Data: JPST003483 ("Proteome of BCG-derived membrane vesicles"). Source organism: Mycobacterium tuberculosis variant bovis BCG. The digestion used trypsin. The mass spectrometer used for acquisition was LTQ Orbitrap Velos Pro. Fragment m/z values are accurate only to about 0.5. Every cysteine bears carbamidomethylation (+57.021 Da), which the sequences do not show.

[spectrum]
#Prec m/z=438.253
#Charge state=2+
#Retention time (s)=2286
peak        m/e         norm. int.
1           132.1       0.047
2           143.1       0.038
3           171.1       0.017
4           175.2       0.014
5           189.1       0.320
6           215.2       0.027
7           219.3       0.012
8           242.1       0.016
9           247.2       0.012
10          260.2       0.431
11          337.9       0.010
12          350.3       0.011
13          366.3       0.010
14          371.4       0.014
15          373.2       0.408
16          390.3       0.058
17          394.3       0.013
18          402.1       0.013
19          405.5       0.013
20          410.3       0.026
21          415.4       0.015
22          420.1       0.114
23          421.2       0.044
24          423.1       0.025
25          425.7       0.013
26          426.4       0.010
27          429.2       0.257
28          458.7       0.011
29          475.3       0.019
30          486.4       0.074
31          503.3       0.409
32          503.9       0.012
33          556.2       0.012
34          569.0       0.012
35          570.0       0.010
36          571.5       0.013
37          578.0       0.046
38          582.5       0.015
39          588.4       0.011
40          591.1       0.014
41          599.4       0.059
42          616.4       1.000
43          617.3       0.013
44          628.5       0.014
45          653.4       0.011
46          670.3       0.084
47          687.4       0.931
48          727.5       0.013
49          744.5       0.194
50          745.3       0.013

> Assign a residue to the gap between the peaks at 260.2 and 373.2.
Gap of 113.0 observed, consistent with residue mass 113.1 for leucine or isoleucine (L/I).

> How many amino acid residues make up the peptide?
Number of residues: 9.

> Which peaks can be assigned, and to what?
m/z 390.3: y4
m/z 503.3: y5 +L
m/z 616.4: y6 +L
m/z 687.4: y7 +A
m/z 189.1: b2 +ST
m/z 260.2: b3 +A
m/z 373.2: b4 +L
m/z 599.4: y6-NH3
m/z 670.3: y7-NH3
m/z 429.2: parent-H2O^2
m/z 617.3: y6+i

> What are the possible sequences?
STALLGASR [0.99]

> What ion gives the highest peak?
Identity of m/z 616.4: y6 - the last 6 residues (LLGASR), charge 1+.

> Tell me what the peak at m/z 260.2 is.
mz=260.2; ion=b3; description=the first 3 residues (STA), charge 1+

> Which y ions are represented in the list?
y4, y5, y6 and y7.

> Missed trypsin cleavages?
Zero.